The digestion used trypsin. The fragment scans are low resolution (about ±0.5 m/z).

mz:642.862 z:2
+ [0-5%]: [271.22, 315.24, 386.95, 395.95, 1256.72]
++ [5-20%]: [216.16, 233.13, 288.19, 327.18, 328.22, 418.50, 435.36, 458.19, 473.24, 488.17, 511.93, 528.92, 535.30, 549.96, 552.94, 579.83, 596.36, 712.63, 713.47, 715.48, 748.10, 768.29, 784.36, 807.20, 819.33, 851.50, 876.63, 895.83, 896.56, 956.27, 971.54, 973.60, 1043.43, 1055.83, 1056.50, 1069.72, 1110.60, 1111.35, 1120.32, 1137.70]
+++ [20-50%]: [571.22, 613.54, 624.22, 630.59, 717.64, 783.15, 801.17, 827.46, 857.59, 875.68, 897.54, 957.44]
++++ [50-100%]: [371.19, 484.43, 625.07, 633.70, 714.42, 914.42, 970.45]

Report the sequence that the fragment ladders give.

The neutral mass of the precursor (m/z 642.862, 2+) is 1283.709 Da.

In the y series, reading runs from the C-terminus and begins at water plus a proton (19.018):
y? 371.19: +352.17 = unidentified residues
y? 484.43: +113.24 = L/I
y? 613.54: +129.11 = E
y? 714.42: +100.88 = T
y? 827.46: +113.04 = L/I
y? 970.45: +142.99 = unidentified residues
y? 1069.72: +99.27 = V
Going from the last y ion to the whole peptide (MH+): 215.00 = possibly K/Q + S, or N + T

The b ions, taken from the N-terminus, build up from a proton (1.007):
b2 216.16: +215.15 = possibly K/Q + S, or N + T
b3 315.24: +99.08 = V
b? 458.19: +142.95 = unidentified residues
b? 571.22: +113.03 = L/I
b? 801.17: +229.95 = possibly D + D, or E + T, or M + V
b? 914.42: +113.25 = L/I
b? 1110.60: +196.18 = possibly P + V
Final b -> MH+ less water: 156.11 = R

These steps get as far as {215.15}V{142.95}LTEL{196.18}R, leaving the gaps open. L stands for leucine or isoleucine, which have the same mass.

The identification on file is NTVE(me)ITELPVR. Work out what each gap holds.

- NT: calculated 215.091, observed 215.15
- E(me): calculated 143.058, observed 142.95
- PV: calculated 196.121, observed 196.18
Peptide mass: 1283.709 Da (calculated).

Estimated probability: 90%
Peak annotations:
371.19	y3
484.43	y4
613.54	y5
714.42	y6
827.46	y7
970.45	y8
1069.72	y9
535.30	y9(2+)
216.16	b2
315.24	b3
458.19	b4
571.22	b5
801.17	b7
914.42	b8
1110.60	b10
596.36	y5-NH3
896.56	b8-H2O
897.54	b8-NH3
633.70	prec-H2O(2+)
715.48	y6 isotope
971.54	y8 isotope